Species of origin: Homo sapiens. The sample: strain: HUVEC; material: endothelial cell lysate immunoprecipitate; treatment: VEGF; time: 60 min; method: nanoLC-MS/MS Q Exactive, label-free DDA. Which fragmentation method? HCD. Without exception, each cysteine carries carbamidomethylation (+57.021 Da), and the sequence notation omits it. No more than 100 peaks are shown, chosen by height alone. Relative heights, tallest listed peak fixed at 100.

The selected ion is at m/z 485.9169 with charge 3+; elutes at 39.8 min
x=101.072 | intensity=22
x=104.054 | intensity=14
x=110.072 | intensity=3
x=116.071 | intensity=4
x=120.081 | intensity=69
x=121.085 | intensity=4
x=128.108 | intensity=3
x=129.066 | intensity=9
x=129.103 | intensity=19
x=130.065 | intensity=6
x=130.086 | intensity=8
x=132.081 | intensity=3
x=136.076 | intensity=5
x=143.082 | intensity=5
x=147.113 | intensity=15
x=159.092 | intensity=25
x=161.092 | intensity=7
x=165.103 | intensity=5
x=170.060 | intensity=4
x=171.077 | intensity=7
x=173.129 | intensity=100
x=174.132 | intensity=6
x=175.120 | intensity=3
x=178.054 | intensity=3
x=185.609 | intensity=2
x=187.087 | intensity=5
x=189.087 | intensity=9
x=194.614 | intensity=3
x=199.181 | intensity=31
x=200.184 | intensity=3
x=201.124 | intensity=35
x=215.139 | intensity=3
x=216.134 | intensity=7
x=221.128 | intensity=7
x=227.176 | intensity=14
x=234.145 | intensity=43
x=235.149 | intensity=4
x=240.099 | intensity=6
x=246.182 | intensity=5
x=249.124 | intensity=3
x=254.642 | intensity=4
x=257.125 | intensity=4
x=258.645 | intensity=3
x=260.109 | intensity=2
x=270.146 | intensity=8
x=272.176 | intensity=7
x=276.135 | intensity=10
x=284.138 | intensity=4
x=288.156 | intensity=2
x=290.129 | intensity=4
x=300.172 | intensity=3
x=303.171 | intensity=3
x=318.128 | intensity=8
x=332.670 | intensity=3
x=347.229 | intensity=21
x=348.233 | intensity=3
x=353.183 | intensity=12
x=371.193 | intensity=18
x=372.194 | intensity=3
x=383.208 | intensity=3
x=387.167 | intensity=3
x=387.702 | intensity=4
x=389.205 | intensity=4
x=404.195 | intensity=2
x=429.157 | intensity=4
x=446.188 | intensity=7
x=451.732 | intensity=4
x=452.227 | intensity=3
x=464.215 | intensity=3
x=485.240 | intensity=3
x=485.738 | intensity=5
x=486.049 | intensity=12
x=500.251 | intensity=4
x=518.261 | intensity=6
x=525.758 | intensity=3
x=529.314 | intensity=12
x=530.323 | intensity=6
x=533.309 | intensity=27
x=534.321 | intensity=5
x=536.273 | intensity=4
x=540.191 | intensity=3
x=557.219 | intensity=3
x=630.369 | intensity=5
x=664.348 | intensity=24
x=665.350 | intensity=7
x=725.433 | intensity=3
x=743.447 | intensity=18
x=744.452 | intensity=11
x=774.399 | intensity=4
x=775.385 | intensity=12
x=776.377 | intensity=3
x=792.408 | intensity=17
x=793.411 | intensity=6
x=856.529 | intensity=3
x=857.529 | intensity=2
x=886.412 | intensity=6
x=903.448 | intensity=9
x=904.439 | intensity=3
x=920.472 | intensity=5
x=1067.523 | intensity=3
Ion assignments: {"147.113": "y1", "234.145": "y2", "347.229": "y3", "533.309": "y4", "664.348": "y5", "792.408": "y6", "920.472": "y7", "201.124": "b2", "288.156": "b3", "389.205": "b4", "536.273": "b5", "129.103": "y1-H2O", "130.086": "y1-NH3", "216.134": "y2-H2O", "258.645": "y4-NH3++", "774.399": "y6-H2O", "775.385": "y6-NH3", "387.702": "y6-H2O++", "903.448": "y7-NH3", "451.732": "y7-H2O++", "452.227": "y7-NH3++", "525.758": "y8-NH3++", "270.146": "b3-H2O", "371.193": "b4-H2O", "518.261": "b5-H2O", "173.129": "a2", "161.092": "internal-ST-CO", "171.077": "internal-ST-H2O", "189.087": "internal-ST", "221.128": "internal-TF-CO", "249.124": "internal-TF", "257.125": "internal-QQ", "260.109": "internal-QM", "272.176": "internal-WI-CO", "276.135": "internal-FQ", "300.172": "internal-WI", "318.128": "internal-MW", "404.195": "internal-FQQ", "446.188": "internal-QMW", "464.215": "internal-STFQ", "101.072": "Q immonium", "104.054": "M immonium", "120.081": "F immonium", "159.092": "W immonium", "121.085": "F immonium iso1", "174.132": "a2 iso1", "235.149": "y2 iso1", "348.233": "y3 iso1", "372.194": "b4-H2O iso1", "665.350": "y5 iso1", "793.411": "y6 iso1"}
What it could be:
  SLSTFQQMWISK (0.99)
Mods: none; Molecular formula: C66H102N16O19S; Share of listed intensity explained: 70%